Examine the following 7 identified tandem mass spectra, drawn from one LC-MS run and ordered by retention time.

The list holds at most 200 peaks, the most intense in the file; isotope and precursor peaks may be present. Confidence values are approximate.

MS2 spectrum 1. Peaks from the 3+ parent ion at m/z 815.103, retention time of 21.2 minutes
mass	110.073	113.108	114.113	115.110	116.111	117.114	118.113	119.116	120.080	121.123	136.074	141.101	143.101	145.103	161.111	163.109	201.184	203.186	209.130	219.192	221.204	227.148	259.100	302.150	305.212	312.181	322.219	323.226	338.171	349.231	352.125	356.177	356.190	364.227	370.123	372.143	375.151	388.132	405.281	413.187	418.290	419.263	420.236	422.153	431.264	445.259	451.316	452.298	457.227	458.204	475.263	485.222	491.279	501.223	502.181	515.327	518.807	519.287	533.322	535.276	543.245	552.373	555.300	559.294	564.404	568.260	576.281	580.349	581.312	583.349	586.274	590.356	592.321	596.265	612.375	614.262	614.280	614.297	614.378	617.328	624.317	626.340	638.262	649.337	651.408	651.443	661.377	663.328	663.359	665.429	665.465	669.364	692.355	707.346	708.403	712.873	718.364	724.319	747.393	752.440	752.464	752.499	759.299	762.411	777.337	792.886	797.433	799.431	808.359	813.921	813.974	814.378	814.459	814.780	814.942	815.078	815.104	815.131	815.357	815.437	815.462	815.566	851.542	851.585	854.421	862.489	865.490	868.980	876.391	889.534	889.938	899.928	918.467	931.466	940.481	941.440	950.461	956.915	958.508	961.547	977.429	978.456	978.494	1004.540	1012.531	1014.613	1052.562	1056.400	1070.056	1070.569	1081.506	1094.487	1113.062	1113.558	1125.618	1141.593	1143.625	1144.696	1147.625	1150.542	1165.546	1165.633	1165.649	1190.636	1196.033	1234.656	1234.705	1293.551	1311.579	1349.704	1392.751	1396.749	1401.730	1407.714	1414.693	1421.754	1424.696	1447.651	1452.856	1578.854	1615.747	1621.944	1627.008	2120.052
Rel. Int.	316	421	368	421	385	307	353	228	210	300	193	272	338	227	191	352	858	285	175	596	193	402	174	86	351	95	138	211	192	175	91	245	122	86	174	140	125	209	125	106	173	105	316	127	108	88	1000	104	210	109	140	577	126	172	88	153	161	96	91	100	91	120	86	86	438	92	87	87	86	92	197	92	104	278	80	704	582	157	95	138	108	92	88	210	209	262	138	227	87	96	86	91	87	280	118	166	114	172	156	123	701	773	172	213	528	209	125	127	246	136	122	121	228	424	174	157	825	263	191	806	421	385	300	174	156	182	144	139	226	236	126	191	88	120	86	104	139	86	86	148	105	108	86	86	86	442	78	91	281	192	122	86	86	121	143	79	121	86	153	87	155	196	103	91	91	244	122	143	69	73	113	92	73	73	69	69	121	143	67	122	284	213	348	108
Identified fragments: 451.316 (y1 +K(itraq8)), 564.404 (y2 +L), 1621.944 (y12), 868.980 (y13^2+ +D), 1012.531 (y16^2+ +ATD), 420.236 (b1 +(itraq8)-D), 491.279 (b2 +A), 592.321 (b3 +T), 707.346 (b4 +D), 978.494 (b6 +DR), 854.421 (b13^2+), 889.938 (b14^2+ +A), 940.481 (b15^2+ +T), 931.466 (b15-H2O^2+), 815.104 (precursor^3+), 305.212 (whole tag), 113.108 (tag reporter), 114.113 (tag reporter), 115.110 (tag reporter), 116.111 (tag reporter), 117.114 (tag reporter), 118.113 (tag reporter), 119.116 (tag reporter), 815.437 (precursor^3+ isotope)
Best candidate: (itraq8)-DATDDRVTIESAEATLK(itraq8), probability 90%

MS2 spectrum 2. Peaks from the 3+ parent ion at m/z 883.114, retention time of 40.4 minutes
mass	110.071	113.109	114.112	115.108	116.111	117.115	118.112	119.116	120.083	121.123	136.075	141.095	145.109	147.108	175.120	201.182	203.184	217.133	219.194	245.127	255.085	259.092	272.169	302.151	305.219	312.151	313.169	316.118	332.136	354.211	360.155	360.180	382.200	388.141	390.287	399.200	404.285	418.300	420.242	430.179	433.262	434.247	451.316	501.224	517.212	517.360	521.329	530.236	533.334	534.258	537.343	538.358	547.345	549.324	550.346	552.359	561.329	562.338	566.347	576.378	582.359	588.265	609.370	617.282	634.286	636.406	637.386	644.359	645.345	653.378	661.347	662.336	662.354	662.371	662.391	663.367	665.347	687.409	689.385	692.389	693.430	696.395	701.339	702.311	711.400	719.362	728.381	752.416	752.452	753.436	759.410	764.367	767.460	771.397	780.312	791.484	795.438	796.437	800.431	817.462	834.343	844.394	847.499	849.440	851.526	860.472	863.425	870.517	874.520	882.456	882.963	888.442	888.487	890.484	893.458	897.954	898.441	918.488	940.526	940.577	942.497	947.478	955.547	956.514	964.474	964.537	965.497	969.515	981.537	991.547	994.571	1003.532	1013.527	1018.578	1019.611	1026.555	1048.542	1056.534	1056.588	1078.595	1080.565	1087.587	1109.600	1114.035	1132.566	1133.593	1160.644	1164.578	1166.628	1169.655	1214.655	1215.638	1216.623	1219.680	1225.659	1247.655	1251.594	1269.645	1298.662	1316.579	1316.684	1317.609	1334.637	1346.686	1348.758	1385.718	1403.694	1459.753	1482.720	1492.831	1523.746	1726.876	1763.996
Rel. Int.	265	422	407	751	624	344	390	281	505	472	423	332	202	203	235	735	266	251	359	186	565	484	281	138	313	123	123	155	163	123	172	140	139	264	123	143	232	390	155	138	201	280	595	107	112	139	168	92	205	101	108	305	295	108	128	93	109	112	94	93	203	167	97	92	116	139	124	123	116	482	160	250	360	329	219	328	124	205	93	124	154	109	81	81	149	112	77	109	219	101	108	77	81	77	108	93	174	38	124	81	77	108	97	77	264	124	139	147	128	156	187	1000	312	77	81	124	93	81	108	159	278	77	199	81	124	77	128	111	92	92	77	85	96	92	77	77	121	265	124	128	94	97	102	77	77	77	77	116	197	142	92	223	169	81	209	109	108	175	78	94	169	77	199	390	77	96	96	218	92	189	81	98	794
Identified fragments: 451.316 (y1 +K(itraq8)), 538.358 (y2 +S), 653.378 (y3 +D), 752.452 (y4 +V), 851.526 (y5 +V), 1109.600 (y7 +EE), 1166.628 (y8 +G), 434.247 (b1 +(itraq8)-E), 547.345 (b2 +L), 662.371 (b3 +D), 759.410 (b4 +P), 1334.637 (b9), 521.329 (y2-NH3), 644.359 (b3-H2O), 113.109 (tag reporter), 114.112 (tag reporter), 115.108 (tag reporter), 116.111 (tag reporter), 117.115 (tag reporter), 118.112 (tag reporter), 119.116 (tag reporter), 121.123 (tag reporter)
Best candidate: (itraq8)-ELDPEPFDSFGEEVVDSK(itraq8), probability 99%

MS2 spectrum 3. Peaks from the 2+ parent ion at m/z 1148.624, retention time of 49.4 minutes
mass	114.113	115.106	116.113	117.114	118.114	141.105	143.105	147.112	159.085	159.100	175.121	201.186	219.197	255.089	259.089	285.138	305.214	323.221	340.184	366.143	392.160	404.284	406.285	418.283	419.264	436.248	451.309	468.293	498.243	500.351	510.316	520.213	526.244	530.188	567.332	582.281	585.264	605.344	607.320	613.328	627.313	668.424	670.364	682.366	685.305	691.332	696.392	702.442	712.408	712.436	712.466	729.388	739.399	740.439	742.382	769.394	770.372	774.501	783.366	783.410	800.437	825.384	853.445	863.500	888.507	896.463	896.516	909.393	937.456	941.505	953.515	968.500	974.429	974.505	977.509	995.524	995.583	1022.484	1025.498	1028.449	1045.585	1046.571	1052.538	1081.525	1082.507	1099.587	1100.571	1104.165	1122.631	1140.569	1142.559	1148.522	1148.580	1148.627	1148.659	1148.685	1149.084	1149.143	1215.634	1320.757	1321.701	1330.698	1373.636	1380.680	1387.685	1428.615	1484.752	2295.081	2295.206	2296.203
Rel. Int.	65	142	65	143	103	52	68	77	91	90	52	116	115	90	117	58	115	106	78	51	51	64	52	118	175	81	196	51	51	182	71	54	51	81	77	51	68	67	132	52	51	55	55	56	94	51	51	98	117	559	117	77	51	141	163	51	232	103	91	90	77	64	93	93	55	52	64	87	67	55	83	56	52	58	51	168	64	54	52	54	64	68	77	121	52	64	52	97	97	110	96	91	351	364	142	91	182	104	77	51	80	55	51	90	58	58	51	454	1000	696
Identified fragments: 175.121 (y1 +R), 500.351 (y4 +LVI), 712.436 (y6 +PD), 1045.585 (y9 +AFD), 1330.698 (y12 +DGL), 607.320 (b3 +(itraq8)-NMG), 770.372 (b4 +Y), 1081.525 (b7 +PVD), 742.382 (a4), 2296.203 (precursor), 305.214 (whole tag), 114.113 (tag reporter), 115.106 (tag reporter), 116.113 (tag reporter), 117.114 (tag reporter), 118.114 (tag reporter)
Best candidate: (itraq8)-NMGYPVDGLAFDPDLVIR, probability 90%

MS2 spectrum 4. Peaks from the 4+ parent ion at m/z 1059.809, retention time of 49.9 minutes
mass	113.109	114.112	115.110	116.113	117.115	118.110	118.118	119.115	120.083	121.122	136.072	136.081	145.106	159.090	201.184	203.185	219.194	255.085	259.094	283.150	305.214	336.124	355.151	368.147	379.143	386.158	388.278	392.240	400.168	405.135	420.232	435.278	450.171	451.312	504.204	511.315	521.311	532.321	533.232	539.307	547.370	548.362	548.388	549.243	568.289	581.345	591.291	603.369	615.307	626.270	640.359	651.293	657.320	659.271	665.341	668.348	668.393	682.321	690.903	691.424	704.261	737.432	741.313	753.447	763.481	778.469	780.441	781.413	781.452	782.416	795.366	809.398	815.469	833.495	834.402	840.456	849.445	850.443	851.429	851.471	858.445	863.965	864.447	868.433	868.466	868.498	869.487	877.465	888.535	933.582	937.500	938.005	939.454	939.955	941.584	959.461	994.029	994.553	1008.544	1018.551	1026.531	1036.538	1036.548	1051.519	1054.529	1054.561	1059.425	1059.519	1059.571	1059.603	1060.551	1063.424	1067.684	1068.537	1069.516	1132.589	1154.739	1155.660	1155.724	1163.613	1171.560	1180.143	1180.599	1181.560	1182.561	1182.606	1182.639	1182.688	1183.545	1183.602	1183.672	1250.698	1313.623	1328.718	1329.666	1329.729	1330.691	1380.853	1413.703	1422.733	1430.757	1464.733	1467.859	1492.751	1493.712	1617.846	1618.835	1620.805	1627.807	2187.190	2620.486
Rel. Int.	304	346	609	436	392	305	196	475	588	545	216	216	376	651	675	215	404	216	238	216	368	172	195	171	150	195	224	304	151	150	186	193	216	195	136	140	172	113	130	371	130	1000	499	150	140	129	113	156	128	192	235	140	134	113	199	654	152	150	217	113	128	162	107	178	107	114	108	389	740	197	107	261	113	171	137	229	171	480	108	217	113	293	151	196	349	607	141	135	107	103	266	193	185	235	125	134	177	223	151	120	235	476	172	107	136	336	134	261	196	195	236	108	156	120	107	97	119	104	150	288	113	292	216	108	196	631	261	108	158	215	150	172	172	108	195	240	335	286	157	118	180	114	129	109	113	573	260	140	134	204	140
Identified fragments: 451.312 (y1 +K(itraq8)), 548.362 (y2 +P), 1067.684 (y4 +SK(itraq8)), 1154.739 (y5 +S), 690.903 (y7^2+ +PE), 1467.859 (y8 +S), 863.965 (y11^2+ +GDS), 937.500 (y12^2+ +F), 994.029 (y13^2+ +L), 2187.190 (y15 +TV), 1180.143 (y17^2+ +GD), 392.240 (b1 +(itraq8)-S), 539.307 (b2 +F), 668.348 (b3 +E), 868.466 (b5 +LS), 1054.561 (b6 +W), 1182.606 (b7 +Q), 1329.666 (b8 +F), 1492.751 (b9 +Y), 850.443 (b5-H2O), 1036.538 (b6-H2O), 511.315 (a2), 640.359 (a3), 1464.733 (a9), 549.243 (internal-SWQF), 136.072 (Y immonium), 159.090 (W immonium), 113.109 (tag reporter), 114.112 (tag reporter), 115.110 (tag reporter), 116.113 (tag reporter), 117.115 (tag reporter), 118.110 (tag reporter), 118.118 (tag reporter), 119.115 (tag reporter), 121.122 (tag reporter), 938.005 (y12^2+ isotope)
Best candidate: (itraq8)-SFELSWQFYGDNVGDTVLFGDSSPESSK(itraq8)PK(itraq8), probability 99%

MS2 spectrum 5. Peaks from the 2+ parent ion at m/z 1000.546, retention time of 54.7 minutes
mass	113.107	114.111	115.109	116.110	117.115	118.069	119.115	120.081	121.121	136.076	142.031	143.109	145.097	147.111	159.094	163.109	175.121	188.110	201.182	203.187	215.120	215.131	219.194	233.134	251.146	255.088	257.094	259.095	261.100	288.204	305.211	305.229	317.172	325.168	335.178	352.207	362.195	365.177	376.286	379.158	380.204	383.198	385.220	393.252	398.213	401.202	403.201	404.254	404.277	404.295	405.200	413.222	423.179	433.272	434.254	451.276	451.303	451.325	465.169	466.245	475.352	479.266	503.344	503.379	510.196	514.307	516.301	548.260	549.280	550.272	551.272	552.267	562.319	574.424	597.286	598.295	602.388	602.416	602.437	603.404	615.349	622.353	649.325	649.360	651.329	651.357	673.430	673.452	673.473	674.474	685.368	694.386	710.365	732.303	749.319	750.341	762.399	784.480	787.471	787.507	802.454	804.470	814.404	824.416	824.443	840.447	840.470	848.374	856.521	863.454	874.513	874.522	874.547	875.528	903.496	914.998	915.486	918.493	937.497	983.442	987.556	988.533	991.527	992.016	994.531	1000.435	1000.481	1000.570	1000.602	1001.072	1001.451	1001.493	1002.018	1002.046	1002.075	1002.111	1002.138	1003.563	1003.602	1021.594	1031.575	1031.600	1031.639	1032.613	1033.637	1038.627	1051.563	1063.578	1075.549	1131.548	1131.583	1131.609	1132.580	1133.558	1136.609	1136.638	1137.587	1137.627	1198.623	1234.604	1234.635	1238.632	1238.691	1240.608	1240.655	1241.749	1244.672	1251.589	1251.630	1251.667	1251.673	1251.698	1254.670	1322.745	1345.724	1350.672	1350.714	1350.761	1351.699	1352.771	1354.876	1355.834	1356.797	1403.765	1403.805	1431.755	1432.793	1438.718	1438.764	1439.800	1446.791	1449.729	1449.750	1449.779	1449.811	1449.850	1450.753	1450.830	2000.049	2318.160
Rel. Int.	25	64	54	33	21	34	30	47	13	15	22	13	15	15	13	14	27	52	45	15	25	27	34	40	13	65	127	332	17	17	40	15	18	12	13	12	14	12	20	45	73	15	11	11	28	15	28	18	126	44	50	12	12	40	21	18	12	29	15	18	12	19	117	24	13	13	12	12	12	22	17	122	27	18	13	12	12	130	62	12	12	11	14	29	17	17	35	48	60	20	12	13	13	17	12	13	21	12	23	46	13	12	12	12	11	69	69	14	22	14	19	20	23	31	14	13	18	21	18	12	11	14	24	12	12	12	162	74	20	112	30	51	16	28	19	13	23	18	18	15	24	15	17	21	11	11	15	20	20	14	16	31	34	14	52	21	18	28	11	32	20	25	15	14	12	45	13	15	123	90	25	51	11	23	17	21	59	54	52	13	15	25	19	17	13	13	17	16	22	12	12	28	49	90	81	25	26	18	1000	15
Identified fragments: 175.121 (y1 +R), 466.245 (y4 +GAY), 597.286 (y5 +M), 710.365 (y6 +L), 824.416 (y7 +N), 937.497 (y8 +I), 1137.627 (y10 +SL), 1238.632 (y11 +T), 1438.764 (y13 +SL), 433.272 (b1 +(itraq8)-Q), 562.319 (b2 +E), 649.360 (b3 +S), 1063.578 (b7), 1403.805 (b10 +INL), 991.527 (precursor-H2O^2+), 992.016 (precursor-NH3^2+), 136.076 (Y immonium), 113.107 (tag reporter), 114.111 (tag reporter), 115.109 (tag reporter), 116.110 (tag reporter), 117.115 (tag reporter), 119.115 (tag reporter), 121.121 (tag reporter)
Best candidate: (itraq8)-QESLTSLINLMGAYR, probability 90%

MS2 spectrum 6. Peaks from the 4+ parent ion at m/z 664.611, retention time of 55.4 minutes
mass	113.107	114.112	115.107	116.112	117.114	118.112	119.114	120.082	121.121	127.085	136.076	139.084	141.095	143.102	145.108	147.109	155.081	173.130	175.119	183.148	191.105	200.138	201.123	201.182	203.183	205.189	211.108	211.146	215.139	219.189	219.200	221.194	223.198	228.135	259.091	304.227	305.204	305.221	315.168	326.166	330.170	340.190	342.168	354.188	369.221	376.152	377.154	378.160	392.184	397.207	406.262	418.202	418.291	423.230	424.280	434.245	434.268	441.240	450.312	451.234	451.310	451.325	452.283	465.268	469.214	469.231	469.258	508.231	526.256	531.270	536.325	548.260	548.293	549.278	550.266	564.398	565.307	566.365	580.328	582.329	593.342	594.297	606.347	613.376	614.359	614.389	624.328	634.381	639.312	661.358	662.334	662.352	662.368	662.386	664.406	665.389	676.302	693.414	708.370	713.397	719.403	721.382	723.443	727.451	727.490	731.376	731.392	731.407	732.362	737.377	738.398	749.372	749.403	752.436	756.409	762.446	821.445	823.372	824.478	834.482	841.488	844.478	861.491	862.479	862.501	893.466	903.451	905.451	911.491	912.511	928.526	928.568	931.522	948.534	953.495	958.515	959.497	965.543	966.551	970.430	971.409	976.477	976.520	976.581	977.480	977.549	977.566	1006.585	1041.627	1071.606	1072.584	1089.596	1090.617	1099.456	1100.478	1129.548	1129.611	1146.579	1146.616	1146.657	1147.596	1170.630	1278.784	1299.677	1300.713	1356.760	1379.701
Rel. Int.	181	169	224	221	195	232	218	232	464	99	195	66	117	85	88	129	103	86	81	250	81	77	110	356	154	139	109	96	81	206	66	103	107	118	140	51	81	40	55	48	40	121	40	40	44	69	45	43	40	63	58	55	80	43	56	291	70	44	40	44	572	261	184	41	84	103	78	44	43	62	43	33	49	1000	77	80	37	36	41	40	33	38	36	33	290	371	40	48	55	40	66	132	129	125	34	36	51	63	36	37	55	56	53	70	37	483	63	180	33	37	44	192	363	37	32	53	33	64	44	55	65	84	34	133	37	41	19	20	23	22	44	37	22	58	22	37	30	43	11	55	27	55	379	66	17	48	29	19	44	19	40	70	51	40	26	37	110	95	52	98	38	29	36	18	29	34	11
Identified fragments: 451.325 (y1 +K(itraq8)), 614.389 (y2 +Y), 727.451 (y3 +L), 928.526 (y5 +SN), 1041.627 (y6 +L), 434.245 (b1 +(itraq8)-E), 549.278 (b2 +D), 662.368 (b3 +I), 749.403 (b4 +S), 862.479 (b5 +I), 976.520 (b6 +N), 1089.596 (b7 +L), 1146.616 (b8 +G), 1356.760 (b10 +PL), 824.478 (y4-NH3), 531.270 (b2-H2O), 731.392 (b4-H2O), 844.478 (b5-H2O), 958.515 (b6-H2O), 959.497 (b6-NH3), 1071.606 (b7-H2O), 1072.584 (b7-NH3), 1129.611 (b8-NH3), 406.262 (a1), 634.381 (a3), 834.482 (a5), 948.534 (a6), 315.168 (internal-SIN), 397.207 (internal-GPLE), 469.231 (internal-PLEE), 136.076 (Y immonium), 113.107 (tag reporter), 114.112 (tag reporter), 115.107 (tag reporter), 116.112 (tag reporter), 117.114 (tag reporter), 118.112 (tag reporter), 119.114 (tag reporter), 121.121 (tag reporter)
Best candidate: (itraq8)-EDISINLGPLEELSNLYK(itraq8), probability 99%

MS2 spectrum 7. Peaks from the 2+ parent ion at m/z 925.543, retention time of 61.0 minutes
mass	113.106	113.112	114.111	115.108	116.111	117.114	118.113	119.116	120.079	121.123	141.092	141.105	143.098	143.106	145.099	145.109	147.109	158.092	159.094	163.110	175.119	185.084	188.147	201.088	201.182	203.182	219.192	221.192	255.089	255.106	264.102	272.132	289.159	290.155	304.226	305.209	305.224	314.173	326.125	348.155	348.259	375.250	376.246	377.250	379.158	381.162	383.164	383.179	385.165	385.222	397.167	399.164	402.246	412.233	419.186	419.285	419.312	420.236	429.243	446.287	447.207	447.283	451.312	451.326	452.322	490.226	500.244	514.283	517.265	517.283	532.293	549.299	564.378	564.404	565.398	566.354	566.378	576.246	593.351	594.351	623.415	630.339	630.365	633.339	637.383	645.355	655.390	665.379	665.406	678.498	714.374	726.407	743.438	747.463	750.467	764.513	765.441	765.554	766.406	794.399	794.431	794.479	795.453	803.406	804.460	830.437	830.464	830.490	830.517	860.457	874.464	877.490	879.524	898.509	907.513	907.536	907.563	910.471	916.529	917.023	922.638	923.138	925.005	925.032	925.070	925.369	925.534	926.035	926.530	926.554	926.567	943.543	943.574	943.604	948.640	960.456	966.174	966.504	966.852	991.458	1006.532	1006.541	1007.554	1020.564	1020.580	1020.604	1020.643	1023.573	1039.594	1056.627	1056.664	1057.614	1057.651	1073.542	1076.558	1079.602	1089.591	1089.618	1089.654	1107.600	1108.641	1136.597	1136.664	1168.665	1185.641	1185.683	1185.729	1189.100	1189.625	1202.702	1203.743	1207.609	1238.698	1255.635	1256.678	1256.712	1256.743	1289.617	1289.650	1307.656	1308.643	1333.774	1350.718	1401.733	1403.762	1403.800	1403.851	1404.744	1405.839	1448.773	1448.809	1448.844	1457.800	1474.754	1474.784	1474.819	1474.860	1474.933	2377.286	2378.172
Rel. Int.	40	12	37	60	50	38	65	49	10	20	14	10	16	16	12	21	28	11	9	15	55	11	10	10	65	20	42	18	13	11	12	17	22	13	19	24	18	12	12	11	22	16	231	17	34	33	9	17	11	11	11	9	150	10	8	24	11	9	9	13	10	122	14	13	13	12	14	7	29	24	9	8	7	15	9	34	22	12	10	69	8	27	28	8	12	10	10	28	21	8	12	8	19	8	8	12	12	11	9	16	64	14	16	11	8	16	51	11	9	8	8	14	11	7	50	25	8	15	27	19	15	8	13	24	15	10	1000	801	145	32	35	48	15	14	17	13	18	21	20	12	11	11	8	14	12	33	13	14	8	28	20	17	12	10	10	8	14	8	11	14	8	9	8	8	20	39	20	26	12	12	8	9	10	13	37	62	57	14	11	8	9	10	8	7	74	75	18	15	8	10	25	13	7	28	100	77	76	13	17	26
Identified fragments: 175.119 (y1 +R), 289.159 (y2 +N), 402.246 (y3 +L), 517.265 (y4 +D), 630.365 (y5 +L), 743.438 (y6 +I), 830.464 (y7 +S), 943.543 (y8 +L), 1056.627 (y9 +I), 1185.683 (y10 +E), 593.351 (y10^2+), 1256.712 (y11 +A), 1403.800 (y12 +F), 1474.819 (y13 +A), 376.246 (b1 +(itraq8)-A), 447.283 (b2 +A), 594.351 (b3 +F), 665.379 (b4 +A), 794.431 (b5 +E), 907.513 (b6 +I), 1020.604 (b7 +L), 1333.774 (b10 +SIL), 1448.844 (b11 +D), 158.092 (y1-NH3), 272.132 (y2-NH3), 385.222 (y3-NH3), 500.244 (y4-NH3), 726.407 (y6-NH3), 1039.594 (y9-NH3), 1168.665 (y10-NH3), 1238.698 (y11-H2O), 1457.800 (y13-NH3), 1089.618 (b8-H2O), 1202.702 (b9-H2O), 348.259 (a1), 419.285 (a2), 566.354 (a3), 879.524 (a6), 916.529 (precursor-H2O^2+), 925.534 (precursor^2+), 348.155 (internal-FAE), 305.209 (whole tag), 113.106 (tag reporter), 113.112 (tag reporter), 114.111 (tag reporter), 115.108 (tag reporter), 116.111 (tag reporter), 117.114 (tag reporter), 118.113 (tag reporter), 119.116 (tag reporter), 121.123 (tag reporter), 377.250 (b1 isotope), 917.023 (precursor-H2O^2+ isotope), 926.035 (precursor^2+ isotope), 926.530 (precursor^2+ 2nd isotope)
Best candidate: (itraq8)-AAFAEILSILDLNR, probability 99%

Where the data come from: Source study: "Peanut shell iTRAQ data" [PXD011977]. Sampled organism(s): Arachis hypogaea. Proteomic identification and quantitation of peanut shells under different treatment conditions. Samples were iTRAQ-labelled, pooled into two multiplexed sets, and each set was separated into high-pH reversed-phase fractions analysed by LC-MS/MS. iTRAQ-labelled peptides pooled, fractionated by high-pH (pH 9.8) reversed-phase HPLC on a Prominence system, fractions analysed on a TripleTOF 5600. Experimental condition: run type: fraction series; material: shell; extract: high-pH reversed-phase peptide fraction; itraq channels: mixed treatment conditions. Digested with trypsin. The experiment used TripleTOF 5600 as its mass spectrometer.